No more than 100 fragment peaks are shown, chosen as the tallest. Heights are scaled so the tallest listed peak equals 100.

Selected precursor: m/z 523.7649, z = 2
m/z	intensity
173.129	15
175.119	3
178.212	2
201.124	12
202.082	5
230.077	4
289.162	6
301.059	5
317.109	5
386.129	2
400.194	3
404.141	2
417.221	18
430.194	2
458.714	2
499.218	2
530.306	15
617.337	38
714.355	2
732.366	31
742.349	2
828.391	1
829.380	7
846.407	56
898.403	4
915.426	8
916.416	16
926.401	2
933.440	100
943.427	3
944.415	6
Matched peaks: 175.119 y1+ +R, 289.162 y2+ +N, 417.221 y3+ +Q, 530.306 y4+ +I, 617.337 y5+ +S, 732.366 y6+ +D, 846.407 y7+ +N, 933.440 y8+ +S, 201.124 b2+ +IS, 430.194 b4+ +ND, 400.194 y3-NH3+, 714.355 y6-H2O+, 828.391 y7-H2O+, 829.380 y7-NH3+, 915.426 y8-H2O+, 916.416 y8-NH3+, 458.714 y8-NH3++, 499.218 b5-H2O+, 173.129 a2+, 202.082 internal SN, 230.077 internal ND, 317.109 internal SND, 404.141 internal SNDS
Best match: ISNDSIQNR
Certainty: 0.99
Other candidates: none
Modifications: none | Mass error: +0.0 ppm | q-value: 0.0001 | Taxon: Trichoplusia ni | Order taken from the database: none

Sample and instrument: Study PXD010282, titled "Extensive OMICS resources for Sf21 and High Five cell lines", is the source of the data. The study covers Spodoptera frugiperda and Trichoplusia ni. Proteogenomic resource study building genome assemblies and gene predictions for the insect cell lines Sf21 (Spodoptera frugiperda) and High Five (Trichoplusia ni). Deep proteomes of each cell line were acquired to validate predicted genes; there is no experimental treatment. Sample details: strain: High Five; material: cells; extract: tryptic peptides, high pH reversed-phase prefractionated; method: MaxQuant Andromeda peak list, HCD FTMS. Proteolysis: trypsin. Charge deconvolution was applied to those fragments whose charge was readable.